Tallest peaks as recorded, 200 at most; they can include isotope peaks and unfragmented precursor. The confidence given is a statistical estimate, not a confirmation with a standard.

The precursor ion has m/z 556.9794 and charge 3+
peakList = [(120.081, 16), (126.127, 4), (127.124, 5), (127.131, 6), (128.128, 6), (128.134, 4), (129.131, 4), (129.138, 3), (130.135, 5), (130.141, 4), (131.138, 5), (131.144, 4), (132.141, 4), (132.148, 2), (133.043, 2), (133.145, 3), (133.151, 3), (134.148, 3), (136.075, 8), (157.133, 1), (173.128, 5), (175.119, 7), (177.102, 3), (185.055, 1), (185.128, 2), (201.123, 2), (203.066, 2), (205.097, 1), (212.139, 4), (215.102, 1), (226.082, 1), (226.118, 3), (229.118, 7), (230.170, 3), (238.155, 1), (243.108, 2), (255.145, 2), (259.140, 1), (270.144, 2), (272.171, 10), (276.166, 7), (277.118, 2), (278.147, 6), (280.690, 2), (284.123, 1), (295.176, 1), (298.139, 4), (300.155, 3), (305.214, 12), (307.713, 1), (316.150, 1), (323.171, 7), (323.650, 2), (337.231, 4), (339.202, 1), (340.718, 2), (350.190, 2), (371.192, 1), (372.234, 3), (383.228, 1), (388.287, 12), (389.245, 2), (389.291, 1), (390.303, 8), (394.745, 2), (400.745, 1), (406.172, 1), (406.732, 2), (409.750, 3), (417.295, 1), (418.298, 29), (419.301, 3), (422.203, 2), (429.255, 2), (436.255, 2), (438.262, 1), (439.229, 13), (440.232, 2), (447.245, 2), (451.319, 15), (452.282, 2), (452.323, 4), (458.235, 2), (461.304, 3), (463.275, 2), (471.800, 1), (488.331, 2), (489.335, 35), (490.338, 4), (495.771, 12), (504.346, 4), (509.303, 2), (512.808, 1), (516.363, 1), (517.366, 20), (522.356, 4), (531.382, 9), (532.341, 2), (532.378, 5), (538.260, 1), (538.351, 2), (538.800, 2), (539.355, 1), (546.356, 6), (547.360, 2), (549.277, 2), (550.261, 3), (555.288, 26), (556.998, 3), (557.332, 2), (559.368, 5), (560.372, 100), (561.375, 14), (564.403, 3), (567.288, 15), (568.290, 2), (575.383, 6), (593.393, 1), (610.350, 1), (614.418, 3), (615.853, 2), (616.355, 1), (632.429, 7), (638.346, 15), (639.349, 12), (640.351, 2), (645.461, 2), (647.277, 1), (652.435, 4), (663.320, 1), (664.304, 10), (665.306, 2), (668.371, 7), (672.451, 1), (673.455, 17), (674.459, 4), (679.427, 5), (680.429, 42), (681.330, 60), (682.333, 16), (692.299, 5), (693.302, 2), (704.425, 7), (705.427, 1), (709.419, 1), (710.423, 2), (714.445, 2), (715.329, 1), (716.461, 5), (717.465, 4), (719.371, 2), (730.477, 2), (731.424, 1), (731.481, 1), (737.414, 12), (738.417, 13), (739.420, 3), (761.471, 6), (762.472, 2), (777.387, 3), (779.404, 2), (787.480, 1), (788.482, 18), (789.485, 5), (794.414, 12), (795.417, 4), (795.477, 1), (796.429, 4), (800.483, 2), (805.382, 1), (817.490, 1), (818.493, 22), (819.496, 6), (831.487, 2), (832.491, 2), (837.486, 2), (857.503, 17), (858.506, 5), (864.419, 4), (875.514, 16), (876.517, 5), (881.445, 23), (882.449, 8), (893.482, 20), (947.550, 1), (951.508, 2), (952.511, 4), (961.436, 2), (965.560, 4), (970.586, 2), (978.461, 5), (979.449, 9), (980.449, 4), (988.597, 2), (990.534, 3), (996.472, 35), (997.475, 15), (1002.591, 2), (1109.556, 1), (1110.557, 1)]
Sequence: [+304.2071]-IAAIDSLNQYTR
Probability: 99%
Mods: a TMTpro tag on the N-terminus
Elemental formula: C67[13C]7H122N18[15N]2O23
Precursor error: -0.2 ppm
Matched intensity: 58%
Protein: Kynurenine--oxoglutarate transaminase 3 (KYAT3, Q6YP21)
Position in protein: 88-99
Taxon: Homo sapiens
Measured neutral mass: 1667.916 Da
Order taken from the database: none
Assignments: 126.127 (tag reporter), 127.124 (tag reporter), 127.131 (tag reporter), 128.128 (tag reporter), 128.134 (tag reporter), 129.131 (tag reporter), 129.138 (tag reporter), 130.135 (tag reporter), 130.141 (tag reporter), 131.138 (tag reporter), 131.144 (tag reporter), 132.141 (tag reporter), 132.148 (tag reporter), 133.145 (tag reporter), 133.151 (tag reporter), 134.148 (tag reporter), 136.075 (immonium Y), 157.133 (internal AI-CO), 173.128 (internal SL-CO), 175.119 (y1), 185.055 (internal DS-H2O), 185.128 (internal AI), 201.123 (internal SL), 203.066 (internal DS), 229.118 (internal ID), 243.108 (internal NQ), 259.140 (y2-NH3), 276.166 (y2), 298.139 (internal IDS-H2O), 300.155 (internal AID), 305.214 (cleaved tag), 316.150 (internal IDS), 371.192 (internal AAID), 390.303 (a1), 406.172 (internal NQY), 418.298 (b1), 419.301 (b1 iso1), 422.203 (y3-NH3), 439.229 (y3), 440.232 (y3 iso1), 489.335 (b2), 490.338 (b2 iso1), 532.378 (a3), 549.277 (y4-H2O), 550.261 (y4-NH3), 555.288 (y9²⁺), 560.372 (b3), 561.375 (b3 iso1), 567.288 (y4), 568.290 (y4 iso1), 645.461 (a4), 663.320 (y5-H2O), 664.304 (y5-NH3), 665.306 (y5-NH3 iso1), 673.455 (b4), 674.459 (b4 iso1), 681.330 (y5), 682.333 (y5 iso1), 777.387 (y6-NH3), 788.482 (b5), 789.485 (b5 iso1), 794.414 (y6), 795.417 (y6 iso1), 857.503 (b6-H2O), 858.506 (b6-H2O iso1), 864.419 (y7-NH3), 875.514 (b6), 876.517 (b6 iso1), 881.445 (y7), 882.449 (y7 iso1), 970.586 (b7-H2O), 978.461 (y8-H2O), 979.449 (y8-NH3), 980.449 (y8-NH3 iso1), 988.597 (b7), 996.472 (y8), 997.475 (y8 iso1), 1109.556 (y9), 1110.557 (y9 iso1)
Probably mixed in: [+304.2071]-IVYPPQLPGEPR (3+), giving 272.171 (y2), 458.235 (y4), 517.366 (b2), 668.371 (y6), 680.429 (b3), 796.429 (y7), 893.482 (y8), 990.534 (y9), 1002.591 (b6)

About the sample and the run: Sample: Homo sapiens. Sample conditions: strain: GSC456; material: glioblastoma stem cells; health: glioblastoma; fraction: 04. Digested with trypsin. Spectra were recorded on Orbitrap Fusion Lumos using HCD fragmentation.